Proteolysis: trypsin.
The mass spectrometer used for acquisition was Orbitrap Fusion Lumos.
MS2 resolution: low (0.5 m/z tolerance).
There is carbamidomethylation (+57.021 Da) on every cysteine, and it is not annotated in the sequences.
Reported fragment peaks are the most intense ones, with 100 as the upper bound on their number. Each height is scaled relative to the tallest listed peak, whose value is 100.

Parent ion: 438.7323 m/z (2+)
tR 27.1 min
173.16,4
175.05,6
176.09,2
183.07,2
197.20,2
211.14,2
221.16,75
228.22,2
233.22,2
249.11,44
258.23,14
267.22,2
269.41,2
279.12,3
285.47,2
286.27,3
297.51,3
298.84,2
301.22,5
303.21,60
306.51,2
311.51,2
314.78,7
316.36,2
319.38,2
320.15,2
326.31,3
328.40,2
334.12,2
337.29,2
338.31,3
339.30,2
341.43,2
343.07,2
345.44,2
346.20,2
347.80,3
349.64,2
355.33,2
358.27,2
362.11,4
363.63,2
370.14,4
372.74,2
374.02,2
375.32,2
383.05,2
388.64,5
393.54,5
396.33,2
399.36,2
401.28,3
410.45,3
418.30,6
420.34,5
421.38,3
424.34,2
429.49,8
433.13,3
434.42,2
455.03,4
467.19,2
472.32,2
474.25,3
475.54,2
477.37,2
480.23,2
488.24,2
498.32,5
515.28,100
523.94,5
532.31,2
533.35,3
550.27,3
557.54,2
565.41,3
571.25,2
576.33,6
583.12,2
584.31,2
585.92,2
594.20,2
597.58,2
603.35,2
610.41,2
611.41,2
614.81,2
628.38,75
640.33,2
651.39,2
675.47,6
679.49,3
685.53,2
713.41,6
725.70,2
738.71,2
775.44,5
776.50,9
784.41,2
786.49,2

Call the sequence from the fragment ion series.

Precursor m/z 438.7323 at 2+ works out to 875.450 Da neutral mass.

y-ion series, C-terminus onward, starting at 19.018 (water plus a proton):
y1 175.05: +156.03 = R
y2 303.21: +128.16 = K/Q
y3 418.30: +115.09 = D
y4 515.28: +96.98 = P
y5 628.38: +113.10 = L/I
y6 775.44: +147.06 = F
Step from the last y ion to MH+: 101.02 = T

The matching peptide is TFLPDQR; 875.450 Da is its calculated mass. These steps cannot tell L from I or K from Q.

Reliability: secure, 99%
Interpreted peaks: y_1 (175.05), a_2 (221.16), b_2 (249.11), y_4^2 (258.23), y_2 (303.21), y_3 (418.30), y_4 (515.28), y_5 (628.38), y_6 (775.44)